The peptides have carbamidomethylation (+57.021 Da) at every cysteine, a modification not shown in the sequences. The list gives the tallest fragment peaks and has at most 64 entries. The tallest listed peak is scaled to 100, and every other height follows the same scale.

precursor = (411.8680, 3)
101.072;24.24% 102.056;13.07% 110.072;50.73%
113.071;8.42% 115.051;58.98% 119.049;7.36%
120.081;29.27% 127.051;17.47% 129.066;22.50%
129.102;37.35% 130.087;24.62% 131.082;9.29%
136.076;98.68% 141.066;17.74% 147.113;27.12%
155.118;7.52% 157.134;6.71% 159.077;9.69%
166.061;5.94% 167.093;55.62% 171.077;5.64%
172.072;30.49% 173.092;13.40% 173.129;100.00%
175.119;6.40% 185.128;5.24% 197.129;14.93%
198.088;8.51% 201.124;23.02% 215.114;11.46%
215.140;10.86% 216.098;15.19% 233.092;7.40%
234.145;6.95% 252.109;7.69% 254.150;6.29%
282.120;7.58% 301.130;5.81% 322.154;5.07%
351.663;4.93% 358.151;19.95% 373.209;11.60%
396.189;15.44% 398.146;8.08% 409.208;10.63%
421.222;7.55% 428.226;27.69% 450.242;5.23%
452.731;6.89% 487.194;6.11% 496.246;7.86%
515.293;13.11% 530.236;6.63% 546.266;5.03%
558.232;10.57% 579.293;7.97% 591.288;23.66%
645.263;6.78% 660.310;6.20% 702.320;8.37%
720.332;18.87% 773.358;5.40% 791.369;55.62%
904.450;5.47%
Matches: unassigned
Neutral mass: 1232.582 Da

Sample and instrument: The biological material was derived from Equus caballus. Synovial fluid treated with hyaluronidase and filtered; native or ProteoMiner-depleted; trypsin (plus Lys-C for depleted) digestion; nanoLC Q Exactive, 60, 90 or 120 min gradients. Sample details: material: synovial fluid; extract: ProteoMiner depleted. The enzyme used for digestion was trypsin. Analysis was carried out on Q Exactive.